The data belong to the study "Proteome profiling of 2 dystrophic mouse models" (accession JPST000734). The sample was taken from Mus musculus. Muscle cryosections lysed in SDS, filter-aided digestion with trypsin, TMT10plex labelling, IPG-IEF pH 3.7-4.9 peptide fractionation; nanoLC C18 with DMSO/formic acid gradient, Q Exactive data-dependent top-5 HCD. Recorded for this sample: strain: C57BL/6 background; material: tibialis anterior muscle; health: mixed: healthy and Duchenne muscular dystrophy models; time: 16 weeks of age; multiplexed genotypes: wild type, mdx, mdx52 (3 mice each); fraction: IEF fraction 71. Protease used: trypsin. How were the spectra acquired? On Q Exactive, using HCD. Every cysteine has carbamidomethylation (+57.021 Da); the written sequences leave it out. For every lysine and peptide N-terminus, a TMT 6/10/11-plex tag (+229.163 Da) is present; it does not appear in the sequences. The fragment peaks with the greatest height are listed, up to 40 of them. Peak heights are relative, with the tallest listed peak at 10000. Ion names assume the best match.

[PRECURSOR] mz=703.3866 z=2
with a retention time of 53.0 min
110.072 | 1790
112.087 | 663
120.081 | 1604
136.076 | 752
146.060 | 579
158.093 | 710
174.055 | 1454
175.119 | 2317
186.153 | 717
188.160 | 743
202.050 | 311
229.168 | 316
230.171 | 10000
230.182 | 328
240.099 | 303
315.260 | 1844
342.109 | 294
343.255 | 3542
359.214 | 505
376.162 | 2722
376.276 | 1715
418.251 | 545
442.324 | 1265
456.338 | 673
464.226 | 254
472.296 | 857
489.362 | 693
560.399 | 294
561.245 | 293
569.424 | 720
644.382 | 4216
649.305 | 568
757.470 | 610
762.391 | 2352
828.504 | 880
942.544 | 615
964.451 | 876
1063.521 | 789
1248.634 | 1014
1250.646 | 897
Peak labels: 175.12 y1 +R | 464.23 y3 +AW(+31.99) | 649.31 y5 +AN | 762.39 y6 +I | 964.45 y8 +SD | 1063.52 y9 +V | 343.26 b1 +L | 442.32 b2 +V | 644.38 b4 +SD | 757.47 b5 +I | 828.50 b6 +A | 942.54 b7 +N | 158.09 y1-NH3 | 376.16 y2-NH3 | 561.25 y4-NH3 | 315.26 a1 | 112.09 imm. R-NH3 | 230.17 intact tag
Leading candidate: LVSDIANAW(+31.99)R
How sure: high, 90%
Other possibilities: none in contention
Modifications: dioxidation on W9
Calculated monoisotopic mass: 1404.7564 Da
Bonds covered: 7 of 9
Protein match: Alpha-actinin-3 (Actn3, O88990)
Protein's organism: Mus musculus